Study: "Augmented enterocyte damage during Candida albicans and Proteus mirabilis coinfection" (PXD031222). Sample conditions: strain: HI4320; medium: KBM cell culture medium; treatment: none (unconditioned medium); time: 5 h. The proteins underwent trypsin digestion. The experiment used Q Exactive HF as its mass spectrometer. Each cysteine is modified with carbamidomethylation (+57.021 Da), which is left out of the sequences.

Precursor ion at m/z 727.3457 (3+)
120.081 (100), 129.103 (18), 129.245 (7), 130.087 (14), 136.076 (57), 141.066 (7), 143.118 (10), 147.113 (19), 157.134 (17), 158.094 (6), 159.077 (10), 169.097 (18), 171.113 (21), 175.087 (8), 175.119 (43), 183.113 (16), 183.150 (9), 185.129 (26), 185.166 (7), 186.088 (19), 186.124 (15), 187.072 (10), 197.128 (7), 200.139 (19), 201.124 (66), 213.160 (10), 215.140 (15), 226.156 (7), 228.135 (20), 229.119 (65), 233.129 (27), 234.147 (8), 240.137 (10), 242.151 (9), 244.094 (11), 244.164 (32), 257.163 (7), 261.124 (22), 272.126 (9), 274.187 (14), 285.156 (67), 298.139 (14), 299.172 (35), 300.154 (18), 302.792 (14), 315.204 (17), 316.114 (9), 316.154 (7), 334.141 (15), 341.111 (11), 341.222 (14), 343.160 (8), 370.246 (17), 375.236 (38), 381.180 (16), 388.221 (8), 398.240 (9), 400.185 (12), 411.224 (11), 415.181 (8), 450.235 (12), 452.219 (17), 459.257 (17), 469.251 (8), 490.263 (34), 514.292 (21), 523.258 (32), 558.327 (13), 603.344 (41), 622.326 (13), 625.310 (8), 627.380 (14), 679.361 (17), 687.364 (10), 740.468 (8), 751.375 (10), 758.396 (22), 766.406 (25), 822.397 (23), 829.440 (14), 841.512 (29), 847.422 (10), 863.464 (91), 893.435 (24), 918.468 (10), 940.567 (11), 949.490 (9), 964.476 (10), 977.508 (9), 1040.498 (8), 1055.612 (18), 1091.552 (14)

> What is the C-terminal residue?
Arginine, symbol R.

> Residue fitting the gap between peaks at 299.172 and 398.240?
For a gap of 99.068, the match is valine (V), with residue mass 99.068.

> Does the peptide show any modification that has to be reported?
None to report.

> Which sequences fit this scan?
IANVNEDGFENNPYLDTVR
Certainty: confident, 99%

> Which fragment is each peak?
y1 175.119
y2 274.187
y3 375.236
y4 490.263
y5 603.344
y6 766.406
y7 863.464
y8 977.508
y9 1091.552
b2 185.129
b3 299.172
b4 398.240
y1-NH3 158.094
y2-NH3 257.163
a2 157.134
a4 370.246
int(ANV) 285.156
int(DTV-H2O) 298.139
int(DTV) 316.154
int(GFE) 334.141
int(VNE) 343.160
Imm-F 120.081
Imm-Y 136.076

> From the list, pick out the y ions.
y1, y2, y3, y4, y5, y6, y7, y8 and y9.

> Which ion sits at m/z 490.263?
For m/z 490.263, the assignment is y4: the last 4 residues (DTVR), charge 1+.

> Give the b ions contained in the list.
b2, b3 and b4.

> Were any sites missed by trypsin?
Zero.